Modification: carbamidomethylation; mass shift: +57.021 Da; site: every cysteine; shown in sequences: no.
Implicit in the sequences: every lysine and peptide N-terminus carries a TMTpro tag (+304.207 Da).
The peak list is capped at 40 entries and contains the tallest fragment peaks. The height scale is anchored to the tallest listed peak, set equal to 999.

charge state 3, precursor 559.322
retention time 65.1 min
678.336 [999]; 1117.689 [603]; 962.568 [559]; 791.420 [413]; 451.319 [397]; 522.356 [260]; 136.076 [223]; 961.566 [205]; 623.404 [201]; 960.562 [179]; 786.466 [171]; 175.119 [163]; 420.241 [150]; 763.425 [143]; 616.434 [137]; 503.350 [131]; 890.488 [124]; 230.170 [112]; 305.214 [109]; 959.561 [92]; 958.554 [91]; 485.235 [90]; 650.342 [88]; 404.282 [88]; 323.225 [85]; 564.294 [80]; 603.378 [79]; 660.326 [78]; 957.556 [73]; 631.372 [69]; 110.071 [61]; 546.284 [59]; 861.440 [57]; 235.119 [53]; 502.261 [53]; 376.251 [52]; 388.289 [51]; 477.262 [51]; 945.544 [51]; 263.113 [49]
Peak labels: 451.319 y1 +K | 522.356 y2 +A | 623.404 y3 +T | 786.466 y4 +Y | 420.241 b1 +D | 477.262 b2 +G | 564.294 b3 +S | 678.336 b4 +N | 791.420 b5 +I | 890.488 b6 +V | 546.284 b3-H2O | 660.326 b4-H2O | 650.342 a4 | 763.425 a5 | 136.076 immonium Y | 305.214 whole tag
Best match: DGSNIVYTAK (confidence 99%)
Modified residues: only the fixed ones | Calculated monoisotopic mass: 1674.9438 Da | Matched intensity: 53% | Organism: Mus musculus | Residues the ladder does not order: none

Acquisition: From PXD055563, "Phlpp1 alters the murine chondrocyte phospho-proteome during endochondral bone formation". Sampled organism(s): Mus musculus. Proteins were subjected to digestion with trypsin. Run on Orbitrap Fusion Lumos.